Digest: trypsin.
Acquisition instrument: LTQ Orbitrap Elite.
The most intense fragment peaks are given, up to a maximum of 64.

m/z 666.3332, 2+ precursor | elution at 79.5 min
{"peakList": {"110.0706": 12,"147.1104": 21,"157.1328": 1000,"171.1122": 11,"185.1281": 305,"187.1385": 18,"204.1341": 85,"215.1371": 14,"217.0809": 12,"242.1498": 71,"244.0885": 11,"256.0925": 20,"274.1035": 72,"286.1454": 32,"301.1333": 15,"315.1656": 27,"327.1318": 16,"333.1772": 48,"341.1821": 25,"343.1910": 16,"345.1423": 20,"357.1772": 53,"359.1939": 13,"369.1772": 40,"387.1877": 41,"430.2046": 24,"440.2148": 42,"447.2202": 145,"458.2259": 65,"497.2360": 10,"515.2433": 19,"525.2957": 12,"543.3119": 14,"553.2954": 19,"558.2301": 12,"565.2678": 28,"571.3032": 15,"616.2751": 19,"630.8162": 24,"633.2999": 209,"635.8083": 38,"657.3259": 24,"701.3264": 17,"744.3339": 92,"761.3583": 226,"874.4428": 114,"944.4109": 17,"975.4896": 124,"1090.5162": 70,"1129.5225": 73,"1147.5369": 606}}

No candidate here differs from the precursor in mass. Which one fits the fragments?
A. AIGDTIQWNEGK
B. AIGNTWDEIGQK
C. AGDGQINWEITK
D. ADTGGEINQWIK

A, that is, AIGDTIQWNEGK.

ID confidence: firm, 99%
Peak identities:
mz,ion
147.1104,y1
157.1328,a2
171.1122,int IG
185.1281,b2
204.1341,y2
215.1371,int TI
217.0809,int DT
242.1498,b3
256.0925,int GDT-H2O
274.1035,int GDT
315.1656,y3-H2O
333.1772,y3
357.1772,b4
387.1877,int IGDT
440.2148,b5-H2O
447.2202,y4
458.2259,b5
543.3119,a6
553.2954,b6-H2O
558.2301,int QWNE
565.2678,y10-H2O²⁺
571.3032,b6
616.2751,y5-NH3
630.8162,y11²⁺
633.2999,y5
657.3259,precursor-H2O²⁺
744.3339,y6-NH3
761.3583,y6
874.4428,y7
975.4896,y8
1090.5162,y9
1129.5225,y10-H2O
1147.5369,y10